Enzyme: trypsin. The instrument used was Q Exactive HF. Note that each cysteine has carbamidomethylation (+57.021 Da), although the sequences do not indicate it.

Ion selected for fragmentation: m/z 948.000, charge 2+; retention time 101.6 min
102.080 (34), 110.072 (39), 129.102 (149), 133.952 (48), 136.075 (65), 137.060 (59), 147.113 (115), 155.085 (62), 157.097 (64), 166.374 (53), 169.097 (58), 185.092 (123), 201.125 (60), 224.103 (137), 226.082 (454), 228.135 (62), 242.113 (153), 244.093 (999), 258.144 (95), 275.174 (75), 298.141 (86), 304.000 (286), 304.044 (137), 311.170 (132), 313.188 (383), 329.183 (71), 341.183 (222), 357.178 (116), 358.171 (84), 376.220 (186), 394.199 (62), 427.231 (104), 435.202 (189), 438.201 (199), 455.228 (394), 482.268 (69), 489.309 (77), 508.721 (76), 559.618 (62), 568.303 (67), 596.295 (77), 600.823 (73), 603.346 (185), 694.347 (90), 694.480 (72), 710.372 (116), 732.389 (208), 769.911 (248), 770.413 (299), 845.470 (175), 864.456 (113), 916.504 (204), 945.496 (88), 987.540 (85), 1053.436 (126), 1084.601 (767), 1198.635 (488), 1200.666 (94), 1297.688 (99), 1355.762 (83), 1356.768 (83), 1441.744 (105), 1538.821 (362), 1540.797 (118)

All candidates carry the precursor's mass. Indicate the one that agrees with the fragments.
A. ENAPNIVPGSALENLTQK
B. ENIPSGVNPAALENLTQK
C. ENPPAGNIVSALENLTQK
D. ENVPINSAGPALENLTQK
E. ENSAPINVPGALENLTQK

Best fit: B
Matched b and y ions by option: 9 for A, 17 for B, 10 for C, 9 for D and 9 for E.

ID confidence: secure
Peak annotations: 129.102 y1-H2O+, 147.113 y1+, 157.097 int(GV), 169.097 int(PA), 185.092 int(PS), 224.103 int(PSG-H2O), 226.082 b2-H2O+, 228.135 int(NI), 242.113 int(PSG), 244.093 b2+, 258.144 y2-NH3+, 275.174 y2+, 311.170 int(VNP), 329.183 a3+, 341.183 int(PSGV), 357.178 b3+, 358.171 int(SGVN), 376.220 y3+, 455.228 int(PSGVN), 489.309 y4+, 603.346 y5+, 732.389 y6+, 769.911 y15++, 770.413 y15++ isotope, 845.470 y7+, 916.504 y8+, 987.540 y9+, 1084.601 y10+, 1198.635 y11+, 1297.688 y12+, 1441.744 y14+, 1538.821 y15+